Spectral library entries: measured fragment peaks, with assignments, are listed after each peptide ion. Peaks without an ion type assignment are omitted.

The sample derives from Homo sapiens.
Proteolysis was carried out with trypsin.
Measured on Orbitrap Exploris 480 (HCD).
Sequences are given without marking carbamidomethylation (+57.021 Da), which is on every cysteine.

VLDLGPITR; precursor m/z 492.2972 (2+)
175.118 97 y1
185.165 721 a2
201.123 73 internal LD-28
213.159 243 b2
229.119 67 internal LD
243.656 63 y4(2+)
268.167 30 internal LGP
276.166 37 y2
328.186 296 b3
486.304 211 y4
526.296 41 y5-17
543.324 521 y5
656.408 515 y6
771.435 999 y7
884.521 207 y8
ID confidence: almost certain

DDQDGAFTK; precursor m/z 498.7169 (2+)
120.081 448 immonium F
129.103 802 y1-18
130.086 395 y1-17
147.113 773 y1
203.066 717 a2
231.061 659 b2
248.161 869 y2
374.684 158 y7-18(2+)
395.228 716 y3
523.291 878 y5
620.300 164 y6-18
638.316 999 y6
748.356 157 y7-18
749.352 812 y7-17
766.379 296 y7
ID confidence: almost certain

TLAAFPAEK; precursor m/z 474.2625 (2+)
120.081 56 immonium F
129.102 50 y1-18
147.112 39 y1
169.097 41 internal PA
187.144 999 a2
215.139 214 b2
258.146 36 y2-18
276.155 55 y2
286.175 40 b3
290.150 30 internal AAF
298.140 86 internal PAE
347.196 34 y3
387.204 27 internal AAFP
444.245 444 y4
591.314 93 y5
662.349 100 y6
733.388 405 y7
ID confidence: almost certain